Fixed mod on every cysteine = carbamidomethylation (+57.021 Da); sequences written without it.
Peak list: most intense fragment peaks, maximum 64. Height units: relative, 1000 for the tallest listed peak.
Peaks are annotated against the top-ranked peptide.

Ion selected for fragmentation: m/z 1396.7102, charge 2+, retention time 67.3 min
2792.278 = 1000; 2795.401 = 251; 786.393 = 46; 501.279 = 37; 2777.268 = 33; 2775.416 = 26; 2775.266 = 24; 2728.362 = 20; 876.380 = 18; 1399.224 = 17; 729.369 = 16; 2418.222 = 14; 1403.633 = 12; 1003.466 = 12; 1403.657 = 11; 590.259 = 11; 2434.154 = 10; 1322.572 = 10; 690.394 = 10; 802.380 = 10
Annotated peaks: y6 690.394; b9 876.380; y23 2418.222
Proposed peptide: IGM[+15.9949]GTSSPEPSAILDLTSTN[+0.9840]LGFLTPR
How sure: 35%
Also possible: IGM[+15.9949]GTSSPEPSAILDLTSTNLGFLTPR as its M+1 isotope, probability 10%
The extra dalton could be deamidation or an isotope peak.
Observed mass: 2791.406 Da

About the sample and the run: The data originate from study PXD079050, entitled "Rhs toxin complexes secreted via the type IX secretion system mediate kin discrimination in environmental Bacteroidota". This sample is of Chryseobacterium nematophagum origin. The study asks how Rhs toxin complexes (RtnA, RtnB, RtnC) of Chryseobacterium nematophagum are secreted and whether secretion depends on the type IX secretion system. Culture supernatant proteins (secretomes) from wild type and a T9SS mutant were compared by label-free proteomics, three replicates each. Sample details: material: culture supernatant (secreted proteins); genotype: wild type; time: overnight culture; extract: TCA precipitation. The protein sample was treated with trypsin for digestion. Instrument used: timsTOF HT.